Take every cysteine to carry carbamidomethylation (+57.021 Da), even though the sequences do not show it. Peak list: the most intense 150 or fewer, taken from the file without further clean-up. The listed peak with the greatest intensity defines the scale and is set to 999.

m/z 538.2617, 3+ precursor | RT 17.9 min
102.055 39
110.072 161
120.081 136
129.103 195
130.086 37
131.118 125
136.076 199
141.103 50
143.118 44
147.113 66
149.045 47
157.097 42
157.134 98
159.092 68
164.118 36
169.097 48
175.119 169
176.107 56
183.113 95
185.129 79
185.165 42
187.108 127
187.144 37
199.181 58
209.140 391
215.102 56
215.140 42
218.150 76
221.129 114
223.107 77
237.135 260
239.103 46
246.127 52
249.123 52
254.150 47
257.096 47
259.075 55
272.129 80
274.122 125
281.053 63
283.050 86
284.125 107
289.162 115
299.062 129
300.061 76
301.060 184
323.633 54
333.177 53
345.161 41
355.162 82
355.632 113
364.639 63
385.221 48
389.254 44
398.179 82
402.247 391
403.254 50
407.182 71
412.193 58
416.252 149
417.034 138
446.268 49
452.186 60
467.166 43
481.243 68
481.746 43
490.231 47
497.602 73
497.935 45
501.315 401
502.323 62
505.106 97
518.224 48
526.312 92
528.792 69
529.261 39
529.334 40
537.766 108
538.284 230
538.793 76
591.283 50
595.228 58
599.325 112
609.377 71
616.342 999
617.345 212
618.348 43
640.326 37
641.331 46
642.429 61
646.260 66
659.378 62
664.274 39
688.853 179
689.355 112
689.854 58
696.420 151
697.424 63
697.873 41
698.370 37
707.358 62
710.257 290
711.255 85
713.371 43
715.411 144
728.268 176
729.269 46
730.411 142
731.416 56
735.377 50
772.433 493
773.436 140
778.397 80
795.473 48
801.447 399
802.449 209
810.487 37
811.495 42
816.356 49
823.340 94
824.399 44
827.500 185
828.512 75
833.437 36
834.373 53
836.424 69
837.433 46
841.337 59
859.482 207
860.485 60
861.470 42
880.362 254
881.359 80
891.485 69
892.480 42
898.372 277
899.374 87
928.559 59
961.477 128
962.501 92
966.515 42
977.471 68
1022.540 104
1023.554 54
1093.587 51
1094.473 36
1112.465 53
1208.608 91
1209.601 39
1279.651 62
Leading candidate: EM[+15.9949]AHQDIGVDVLNR (99%)
Chemical formula: C66H109N21O24S
Bond coverage: 8 of 13
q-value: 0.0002
Protein match: Translation initiation factor IF-3 (infC, O68844)
Position in protein: 138-151
Organism: Vibrio cholerae
Observed mass: 1611.763 Da
Stretches of unproven order: E1-D6
Explained peaks:
a1 102.055
imm H 110.072
y1 175.119
b2-H2O 259.075
b3-CH4SO 284.125
y2 289.162
b6-H2O++ 355.632
b6++ 364.639
y3-NH3 385.221
y3 402.247
y3 isotope 403.254
b4-H2O 467.166
y4 501.315
y4 isotope 502.323
b5-H2O 595.228
y5 616.342
y5 isotope 617.345
y5 2nd isotope 618.348
b6-CH4SO 664.274
b6-H2O 710.257
b6-H2O isotope 711.255
y6 715.411
b6 728.268
b6 isotope 729.269
y7 772.433
y7 isotope 773.436
b7-H2O 823.340
b8-CH4SO 834.373
b8-H2O 880.362
b8-H2O isotope 881.359
b8 898.372
b8 isotope 899.374
b10 1112.465

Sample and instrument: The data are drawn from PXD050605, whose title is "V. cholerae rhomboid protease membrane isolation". The sample analysed here came from Vibrio cholerae O1 biovar El Tor str. N16961. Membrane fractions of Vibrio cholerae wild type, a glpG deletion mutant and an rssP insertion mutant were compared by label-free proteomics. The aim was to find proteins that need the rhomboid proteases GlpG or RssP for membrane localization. Sample conditions: strain: N16961; material: membrane fraction; fraction: gel band 10. Cleavage enzyme: trypsin. Data acquired on Orbitrap Fusion Lumos.